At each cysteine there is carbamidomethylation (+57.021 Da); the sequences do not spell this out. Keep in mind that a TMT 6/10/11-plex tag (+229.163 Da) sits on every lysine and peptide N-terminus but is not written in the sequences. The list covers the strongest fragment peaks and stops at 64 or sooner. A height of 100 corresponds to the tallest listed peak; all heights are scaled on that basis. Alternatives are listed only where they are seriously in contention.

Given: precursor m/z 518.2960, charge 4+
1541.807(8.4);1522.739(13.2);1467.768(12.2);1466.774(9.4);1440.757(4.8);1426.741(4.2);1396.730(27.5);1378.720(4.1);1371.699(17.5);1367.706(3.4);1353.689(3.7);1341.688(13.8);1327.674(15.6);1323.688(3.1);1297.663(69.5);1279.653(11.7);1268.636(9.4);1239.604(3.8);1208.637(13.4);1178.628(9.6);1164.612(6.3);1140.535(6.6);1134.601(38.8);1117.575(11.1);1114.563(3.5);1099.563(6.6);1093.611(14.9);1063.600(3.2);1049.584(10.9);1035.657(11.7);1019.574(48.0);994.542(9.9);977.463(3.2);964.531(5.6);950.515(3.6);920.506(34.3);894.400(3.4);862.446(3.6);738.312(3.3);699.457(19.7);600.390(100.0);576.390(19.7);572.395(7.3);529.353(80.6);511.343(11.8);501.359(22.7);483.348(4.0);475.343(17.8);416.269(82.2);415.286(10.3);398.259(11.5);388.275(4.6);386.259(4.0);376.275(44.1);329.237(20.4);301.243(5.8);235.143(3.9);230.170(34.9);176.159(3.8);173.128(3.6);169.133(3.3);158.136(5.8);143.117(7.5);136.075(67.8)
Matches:
- VSIAVYDVPSPVTVK with a calcium ion in place of two protons (+37.947 Da); the site is not settled (fairly high)
From protein: Complement component C3 (NvC3-1, B9X080); Position in protein: 36-50; Organism: Nematostella vectensis
Labelled peaks: 600.390 is b4+, 416.269 is b2+, 529.353 is b3+, 136.075 is imm. Y, 376.275 is y1+, 230.170 is whole tag, 501.359 is a3+, 329.237 is b1+, 699.457 is b5+, 576.390 is y3+, 475.343 is y2+, 1371.699 is y10+, 1208.637 is y9+, 511.343 is b3-H2O+, 398.259 is b2-H2O+, 1541.807 is y12+, 572.395 is a4+, 301.243 is a1+, 388.275 is a2+, 1353.689 is y10-H2O+, 1114.563 is b8+

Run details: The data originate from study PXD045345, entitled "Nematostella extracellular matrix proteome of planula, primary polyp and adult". The analysed material came from Nematostella vectensis. Sample conditions: material: decellularized mesoglea (extracellular matrix). Enzyme used for proteolysis: trypsin. The instrument was Q Exactive.